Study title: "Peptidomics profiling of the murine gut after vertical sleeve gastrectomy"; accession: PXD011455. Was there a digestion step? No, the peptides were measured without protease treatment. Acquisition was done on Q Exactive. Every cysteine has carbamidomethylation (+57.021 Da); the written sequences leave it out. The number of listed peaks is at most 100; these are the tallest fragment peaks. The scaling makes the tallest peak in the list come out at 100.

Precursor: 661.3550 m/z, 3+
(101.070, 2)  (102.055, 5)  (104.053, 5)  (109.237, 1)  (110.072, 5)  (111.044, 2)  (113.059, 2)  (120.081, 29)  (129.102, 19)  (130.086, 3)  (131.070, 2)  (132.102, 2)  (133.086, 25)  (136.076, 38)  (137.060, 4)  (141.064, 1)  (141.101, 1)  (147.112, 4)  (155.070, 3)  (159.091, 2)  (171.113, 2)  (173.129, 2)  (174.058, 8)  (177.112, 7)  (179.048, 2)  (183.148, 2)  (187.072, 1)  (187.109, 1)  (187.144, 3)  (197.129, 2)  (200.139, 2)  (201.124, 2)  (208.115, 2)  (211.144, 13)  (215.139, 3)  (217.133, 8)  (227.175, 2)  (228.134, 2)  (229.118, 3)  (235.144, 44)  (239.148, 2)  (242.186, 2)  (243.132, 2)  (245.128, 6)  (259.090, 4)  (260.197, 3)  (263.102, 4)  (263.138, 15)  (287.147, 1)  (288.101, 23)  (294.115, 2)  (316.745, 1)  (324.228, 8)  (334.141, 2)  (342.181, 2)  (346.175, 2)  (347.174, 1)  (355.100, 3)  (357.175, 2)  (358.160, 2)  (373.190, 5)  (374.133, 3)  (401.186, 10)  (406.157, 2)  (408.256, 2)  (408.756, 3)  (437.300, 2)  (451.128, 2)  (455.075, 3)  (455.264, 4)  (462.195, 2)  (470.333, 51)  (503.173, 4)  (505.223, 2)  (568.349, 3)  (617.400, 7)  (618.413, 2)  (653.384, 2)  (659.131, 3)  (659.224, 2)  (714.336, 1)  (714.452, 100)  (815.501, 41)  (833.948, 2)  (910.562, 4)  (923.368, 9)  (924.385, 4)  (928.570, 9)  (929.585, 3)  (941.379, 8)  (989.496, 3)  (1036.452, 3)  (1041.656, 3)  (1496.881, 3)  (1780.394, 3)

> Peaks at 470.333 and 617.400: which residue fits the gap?
Here the gap is 147.067, a match for phenylalanine (F) with its residue mass of 147.068.

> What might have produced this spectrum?
YVEEFDASLLTPFPLLK (prob. 0.99)

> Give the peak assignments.
* 102.055 = imm E
* 120.081 = imm F
* 129.102 = y1-H2O
* 130.086 = y1-NH3
* 136.076 = imm Y
* 147.112 = y1
* 173.129 = internal SL-CO
* 183.148 = internal PL-CO
* 187.072 = internal DA
* 187.144 = y3++
* 197.129 = internal LT-H2O
* 201.124 = internal SL
* 211.144 = internal PL
* 215.139 = internal LT
* 227.175 = internal LL
* 229.118 = internal VE
* 235.144 = a2
* 242.186 = y2-H2O
* 245.128 = b2-H2O
* 259.090 = internal EE
* 260.197 = y2
* 263.102 = internal FD
* 263.138 = b2
* 324.228 = internal PLL
* 334.141 = internal FDA
* 342.181 = internal PFP
* 346.175 = internal TPF
* 358.160 = internal VEE
* 406.157 = internal EEF
* 408.256 = y7++
* 455.264 = internal PFPL
* 470.333 = y4
* 568.349 = internal PFPLL
* 617.400 = y5
* 714.452 = y6
* 815.501 = y7
* 910.562 = y8-H2O
* 923.368 = b8-H2O
* 941.379 = b8
* 1036.452 = b9-H2O
* 1041.656 = y9

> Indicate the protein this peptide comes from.
Glutathione S-transferase A1 (Gsta1, P13745), residues 166 to 182 (not unique: other genes encoding it, 2).

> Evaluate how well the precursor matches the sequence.
The theoretical m/z is 661.3556, which gives an error of -0.8 ppm.

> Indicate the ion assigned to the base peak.
Ion: y6. m/z: 714.452. Corresponds to the last 6 residues (PFPLLK), charge 1+.